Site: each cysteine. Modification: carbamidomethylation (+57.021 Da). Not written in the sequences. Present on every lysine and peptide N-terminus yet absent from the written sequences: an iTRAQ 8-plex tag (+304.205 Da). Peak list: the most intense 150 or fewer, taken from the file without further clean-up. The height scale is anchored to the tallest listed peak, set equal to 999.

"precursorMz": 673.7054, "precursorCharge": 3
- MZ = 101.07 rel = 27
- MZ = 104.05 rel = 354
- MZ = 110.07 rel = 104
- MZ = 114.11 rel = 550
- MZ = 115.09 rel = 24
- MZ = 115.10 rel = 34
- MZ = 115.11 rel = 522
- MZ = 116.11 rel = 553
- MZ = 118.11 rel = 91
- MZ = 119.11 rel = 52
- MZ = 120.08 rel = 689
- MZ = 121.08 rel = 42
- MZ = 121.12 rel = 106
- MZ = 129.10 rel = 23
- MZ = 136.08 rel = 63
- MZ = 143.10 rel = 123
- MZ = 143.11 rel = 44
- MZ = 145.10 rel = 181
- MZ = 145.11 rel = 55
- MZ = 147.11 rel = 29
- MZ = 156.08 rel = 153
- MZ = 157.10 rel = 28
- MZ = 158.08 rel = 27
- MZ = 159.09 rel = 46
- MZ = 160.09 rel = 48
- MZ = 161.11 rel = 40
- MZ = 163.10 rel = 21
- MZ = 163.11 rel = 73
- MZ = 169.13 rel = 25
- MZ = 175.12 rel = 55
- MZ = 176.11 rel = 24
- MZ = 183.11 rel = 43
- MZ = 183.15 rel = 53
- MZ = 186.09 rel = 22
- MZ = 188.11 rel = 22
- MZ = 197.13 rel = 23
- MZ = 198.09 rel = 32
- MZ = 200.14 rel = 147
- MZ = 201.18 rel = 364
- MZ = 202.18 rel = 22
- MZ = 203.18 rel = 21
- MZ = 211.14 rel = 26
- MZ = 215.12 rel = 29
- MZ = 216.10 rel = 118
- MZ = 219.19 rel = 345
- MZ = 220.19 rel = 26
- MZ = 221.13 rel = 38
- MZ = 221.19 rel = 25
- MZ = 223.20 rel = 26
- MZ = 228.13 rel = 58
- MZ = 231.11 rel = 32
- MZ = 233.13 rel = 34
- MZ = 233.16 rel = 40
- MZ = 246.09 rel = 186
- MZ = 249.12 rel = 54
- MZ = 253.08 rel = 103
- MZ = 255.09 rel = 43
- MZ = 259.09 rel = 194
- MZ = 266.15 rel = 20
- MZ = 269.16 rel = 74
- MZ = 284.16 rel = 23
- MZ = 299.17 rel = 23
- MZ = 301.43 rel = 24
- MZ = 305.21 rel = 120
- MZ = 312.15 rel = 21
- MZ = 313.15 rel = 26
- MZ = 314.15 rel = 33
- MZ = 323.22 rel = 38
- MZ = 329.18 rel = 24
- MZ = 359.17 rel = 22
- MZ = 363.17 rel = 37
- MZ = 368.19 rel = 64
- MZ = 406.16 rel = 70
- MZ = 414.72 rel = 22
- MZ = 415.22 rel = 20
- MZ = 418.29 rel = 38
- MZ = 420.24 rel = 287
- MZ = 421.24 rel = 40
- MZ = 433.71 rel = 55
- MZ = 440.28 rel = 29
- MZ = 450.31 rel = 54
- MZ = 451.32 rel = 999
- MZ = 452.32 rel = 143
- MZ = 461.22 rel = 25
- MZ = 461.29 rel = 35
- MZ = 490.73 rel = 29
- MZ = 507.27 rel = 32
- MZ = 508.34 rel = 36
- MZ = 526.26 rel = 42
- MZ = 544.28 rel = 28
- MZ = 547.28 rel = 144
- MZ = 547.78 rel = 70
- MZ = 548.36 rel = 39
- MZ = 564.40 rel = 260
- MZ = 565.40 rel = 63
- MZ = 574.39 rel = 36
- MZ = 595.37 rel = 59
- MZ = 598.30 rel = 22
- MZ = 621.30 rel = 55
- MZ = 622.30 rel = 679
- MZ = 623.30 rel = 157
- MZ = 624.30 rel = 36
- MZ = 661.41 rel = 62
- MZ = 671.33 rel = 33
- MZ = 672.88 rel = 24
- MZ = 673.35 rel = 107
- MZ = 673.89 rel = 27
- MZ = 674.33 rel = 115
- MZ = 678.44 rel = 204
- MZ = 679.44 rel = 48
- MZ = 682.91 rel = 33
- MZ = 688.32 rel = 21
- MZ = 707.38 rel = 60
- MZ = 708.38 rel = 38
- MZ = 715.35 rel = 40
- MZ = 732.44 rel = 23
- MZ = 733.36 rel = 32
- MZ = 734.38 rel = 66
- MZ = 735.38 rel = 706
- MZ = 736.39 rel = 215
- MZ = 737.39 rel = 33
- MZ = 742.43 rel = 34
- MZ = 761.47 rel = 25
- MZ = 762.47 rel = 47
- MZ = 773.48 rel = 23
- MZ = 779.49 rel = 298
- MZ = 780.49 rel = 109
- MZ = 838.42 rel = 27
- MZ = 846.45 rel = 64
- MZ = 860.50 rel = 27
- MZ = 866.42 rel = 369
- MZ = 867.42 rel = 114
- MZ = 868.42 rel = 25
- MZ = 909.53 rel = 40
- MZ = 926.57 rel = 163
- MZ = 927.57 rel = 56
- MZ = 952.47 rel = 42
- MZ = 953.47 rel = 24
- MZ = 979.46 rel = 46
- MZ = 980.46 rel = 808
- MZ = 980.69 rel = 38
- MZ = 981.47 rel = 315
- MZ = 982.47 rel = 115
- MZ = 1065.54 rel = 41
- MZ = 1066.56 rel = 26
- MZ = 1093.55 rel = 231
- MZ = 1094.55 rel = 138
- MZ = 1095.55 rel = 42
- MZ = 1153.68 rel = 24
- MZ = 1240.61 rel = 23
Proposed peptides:
1. DSDIMNLFTNIK, near certain, 99%
Molecular formula: C75[13C]14H147N21[15N]2O27S; Mass error: -1.2 ppm; Precursor neutral mass: 2018.094 Da
Fragment ions: 451.32 y1, 980.46 b6, 735.38 b4, 622.30 b3, 116.11 tag reporter, 114.11 tag reporter, 115.11 tag reporter, 866.42 b5, 104.05 imm M, 981.47 b6 M+1, 779.49 y4, 420.24 b1, 564.40 y2, 1093.55 b7, 736.39 b4 M+1, 678.44 y3, 246.09 int(MN), 926.57 y5, 623.30 b3 M+1, 200.14 int(NL-CO), 452.32 y1 M+1, 1094.55 b7 M+1, 305.21 intact tag, 216.10 int(TN), 982.47 b6 M+2, 867.42 b5 M+1, 780.49 y4 M+1, 121.12 tag reporter, 118.11 tag reporter, 565.40 y2 M+1, 661.41 y3-NH3, 707.38 a4, 228.13 int(NL), 927.57 y5 M+1, 249.12 int(FT), 119.11 tag reporter, 762.47 y4-NH3, 952.47 a6, 421.24 b1 M+1, 909.53 y5-NH3, 708.38 a4 M+1, 221.13 int(FT-CO), 363.17 int(FTN), 624.30 b3 M+2, 737.39 b4 M+2, 198.09 int(TN-H2O), 507.27 b2, 231.11 int(FT-H2O), 838.42 a5, 761.47 y4-H2O, 1153.68 y7, 329.18 int(TNI), 953.47 a6 M+1, 1240.61 b8, 359.17 int(IMN)

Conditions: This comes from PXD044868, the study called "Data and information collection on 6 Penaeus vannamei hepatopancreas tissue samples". The sample under study is from Penaeus vannamei. Recorded for this sample: material: hepatopancreas; treatment: white spot syndrome virus infection; time: 12 h post infection. Digestion protease: trypsin. Recorded on Q Exactive HF.